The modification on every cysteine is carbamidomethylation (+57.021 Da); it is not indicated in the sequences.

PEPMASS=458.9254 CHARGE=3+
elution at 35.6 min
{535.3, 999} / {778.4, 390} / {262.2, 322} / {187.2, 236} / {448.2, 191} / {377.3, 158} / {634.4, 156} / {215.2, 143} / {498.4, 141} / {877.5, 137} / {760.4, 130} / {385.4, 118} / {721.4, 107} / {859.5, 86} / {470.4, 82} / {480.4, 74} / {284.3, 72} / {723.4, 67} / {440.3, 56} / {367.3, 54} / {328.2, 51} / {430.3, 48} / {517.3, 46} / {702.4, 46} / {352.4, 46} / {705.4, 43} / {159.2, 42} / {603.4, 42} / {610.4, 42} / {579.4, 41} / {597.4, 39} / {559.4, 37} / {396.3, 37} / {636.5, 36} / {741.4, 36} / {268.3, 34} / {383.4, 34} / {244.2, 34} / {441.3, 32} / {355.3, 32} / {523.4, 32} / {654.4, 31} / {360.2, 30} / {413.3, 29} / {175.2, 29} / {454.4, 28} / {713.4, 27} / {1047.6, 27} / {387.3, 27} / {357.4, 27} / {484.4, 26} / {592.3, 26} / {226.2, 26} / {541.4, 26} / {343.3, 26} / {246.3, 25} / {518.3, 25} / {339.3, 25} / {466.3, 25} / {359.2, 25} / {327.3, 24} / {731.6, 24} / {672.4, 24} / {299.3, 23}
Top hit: TLLGIVGSVSADSR
Probability correct: 0.99
Mods: none
Chemical formula: C58H103N17O21
Calculated mass: 1373.7514 Da
Explained intensity: 77%
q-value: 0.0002
Matched peaks: 175.2 [y1+], 262.2 [y2+], 377.3 [y3+], 448.2 [y4+], 535.3 [y5+], 634.4 [y6+], 721.4 [y7+], 778.4 [y8+], 877.5 [y9+], 1047.6 [y11+], 215.2 [b2+], 385.4 [b4+], 498.4 [b5+], 597.4 [b6+], 654.4 [b7+], 741.4 [b8+], 244.2 [y2-H2O+], 359.2 [y3-H2O+], 360.2 [y3-NH3+], 517.3 [y5-H2O+], 760.4 [y8-H2O+], 859.5 [y9-H2O+], 367.3 [b4-H2O+], 480.4 [b5-H2O+], 579.4 [b6-H2O+], 636.5 [b7-H2O+], 723.4 [b8-H2O+], 187.2 [a2+], 470.4 [a5+]

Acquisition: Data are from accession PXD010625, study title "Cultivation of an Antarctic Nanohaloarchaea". Sample conditions: run type: fraction series; organism: Candidatus Nanohaloarchaeum antarcticus with Halorubrum lacusprofundi (enrichment co-culture); material: cells (whole cell protein extract); extract: SDS-PAGE gel slice, in-gel trypsin digest; fraction: gel slice below 52 kDa. Cleavage enzyme: trypsin. Mass spectrometer used: Orbitrap Fusion Lumos. Expect fragment mass errors of up to 0.5 m/z.